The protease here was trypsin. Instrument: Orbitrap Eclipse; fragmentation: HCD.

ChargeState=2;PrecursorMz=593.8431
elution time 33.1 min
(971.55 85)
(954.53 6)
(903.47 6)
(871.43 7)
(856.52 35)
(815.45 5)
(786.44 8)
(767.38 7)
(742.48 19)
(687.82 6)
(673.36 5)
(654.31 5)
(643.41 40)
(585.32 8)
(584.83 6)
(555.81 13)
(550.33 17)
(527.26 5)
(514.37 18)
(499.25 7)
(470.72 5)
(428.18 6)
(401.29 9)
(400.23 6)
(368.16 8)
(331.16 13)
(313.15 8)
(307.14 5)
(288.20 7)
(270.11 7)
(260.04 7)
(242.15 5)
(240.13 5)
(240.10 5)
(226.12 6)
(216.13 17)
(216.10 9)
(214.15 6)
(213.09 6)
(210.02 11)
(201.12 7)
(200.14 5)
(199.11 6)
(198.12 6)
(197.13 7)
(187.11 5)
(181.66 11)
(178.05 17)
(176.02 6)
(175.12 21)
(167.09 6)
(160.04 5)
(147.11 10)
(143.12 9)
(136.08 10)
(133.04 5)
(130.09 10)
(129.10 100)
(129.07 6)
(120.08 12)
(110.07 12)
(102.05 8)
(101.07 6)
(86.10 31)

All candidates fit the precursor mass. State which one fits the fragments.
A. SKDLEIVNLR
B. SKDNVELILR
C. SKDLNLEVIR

Chosen: B (SKDNVELILR). Matches (b and y ions) = 7 for A, 11 for B and 7 for C.

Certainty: 99%
Peak annotations:
ion	m/z
imm. L/I	86.10
imm. E	102.05
y1	175.12
b2-H2O	198.12
b2-NH3	199.11
b2	216.13
y2	288.20
b3-H2O	313.15
b3	331.16
y3	401.29
b4-NH3	428.18
y4	514.37
y9++	550.33
prec-NH3++	585.32
y5	643.41
y6	742.48
y7	856.52
y8-NH3	954.53
y8	971.55